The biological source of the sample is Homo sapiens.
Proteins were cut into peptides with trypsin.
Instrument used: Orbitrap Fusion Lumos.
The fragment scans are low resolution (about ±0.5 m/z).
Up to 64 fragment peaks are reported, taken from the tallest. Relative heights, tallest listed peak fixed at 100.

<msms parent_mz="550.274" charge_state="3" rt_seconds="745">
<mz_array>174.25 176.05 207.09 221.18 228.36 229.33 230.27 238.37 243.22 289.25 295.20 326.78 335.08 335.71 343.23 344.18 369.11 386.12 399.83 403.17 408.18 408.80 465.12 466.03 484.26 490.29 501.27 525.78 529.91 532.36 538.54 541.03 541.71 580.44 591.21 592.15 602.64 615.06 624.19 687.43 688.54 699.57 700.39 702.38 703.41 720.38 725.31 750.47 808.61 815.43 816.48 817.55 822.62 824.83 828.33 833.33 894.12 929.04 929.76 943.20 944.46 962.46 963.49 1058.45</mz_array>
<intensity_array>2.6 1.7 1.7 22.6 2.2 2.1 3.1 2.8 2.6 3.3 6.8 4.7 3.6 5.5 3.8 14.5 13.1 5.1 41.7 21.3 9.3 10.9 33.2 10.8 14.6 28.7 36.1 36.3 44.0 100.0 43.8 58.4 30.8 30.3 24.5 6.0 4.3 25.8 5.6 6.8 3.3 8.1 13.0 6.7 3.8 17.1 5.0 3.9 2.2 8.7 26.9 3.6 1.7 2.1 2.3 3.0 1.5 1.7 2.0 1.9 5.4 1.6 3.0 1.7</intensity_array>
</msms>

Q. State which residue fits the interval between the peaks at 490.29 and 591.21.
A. Measured gap 100.92 versus residue mass 101.05: a match to threonine (T).

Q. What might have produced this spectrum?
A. [+229.1629]-NNQTELETSNNR (0.99)

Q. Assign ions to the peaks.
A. 289.25 (y2), 403.17 (y3), 490.29 (y4), 591.21 (y5), 720.38 (y6), 833.33 (y7), 962.46 (y8), 532.36 (y9 2+), 344.18 (b1), 687.43 (b4), 816.48 (b5), 465.12 (b6 2+), 1058.45 (b7), 529.91 (b7 2+), 580.44 (b8 2+), 815.43 (y7-H2O), 408.18 (y7-H2O 2+), 944.46 (y8-H2O), 615.06 (b9-H2O 2+), 592.15 (y5 M+1), 688.54 (b4 M+1), 817.55 (b5 M+1)

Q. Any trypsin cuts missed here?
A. No site was missed.

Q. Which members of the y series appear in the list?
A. y2, y3, y4, y5, y6, y7, y8 and y9.

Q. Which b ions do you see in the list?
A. b1, b4, b5, b6, b7 and b8.

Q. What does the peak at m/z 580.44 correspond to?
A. The ion observed at m/z 580.44 is b8 2+. It represents the first 8 residues (NNQTELET), charge 2+.